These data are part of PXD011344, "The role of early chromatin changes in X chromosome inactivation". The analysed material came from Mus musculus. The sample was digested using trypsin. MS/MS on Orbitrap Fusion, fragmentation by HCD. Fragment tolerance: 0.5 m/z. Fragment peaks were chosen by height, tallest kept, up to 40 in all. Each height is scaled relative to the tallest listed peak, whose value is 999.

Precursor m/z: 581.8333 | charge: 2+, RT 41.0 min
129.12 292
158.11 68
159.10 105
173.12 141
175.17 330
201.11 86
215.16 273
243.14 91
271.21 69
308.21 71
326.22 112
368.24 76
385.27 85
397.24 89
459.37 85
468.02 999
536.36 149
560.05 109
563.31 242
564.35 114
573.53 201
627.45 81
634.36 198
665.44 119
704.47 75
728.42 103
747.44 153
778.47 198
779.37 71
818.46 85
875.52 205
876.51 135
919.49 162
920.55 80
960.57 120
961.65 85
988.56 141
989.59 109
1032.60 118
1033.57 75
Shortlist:
* LDRLETFLR (99%)
Monoisotopic mass: 1161.6506 Da
Mass error: +1.2 ppm
Share of listed intensity explained: 55%
Neutral mass: 1161.652 Da
Identified fragments: 175.17 y1; 536.36 y4; 665.44 y5; 778.47 y6; 468.02 y7^2+; 385.27 b3; 627.45 b5; 728.42 b6; 875.52 b7; 988.56 b8; 158.11 y1-17; 271.21 y2-17; 1032.60 y8-17; 368.24 b3-17; 201.11 a2; 960.57 a8; 779.37 y6 13C; 876.51 b7 13C; 989.59 b8 13C; 1033.57 y8-17 13C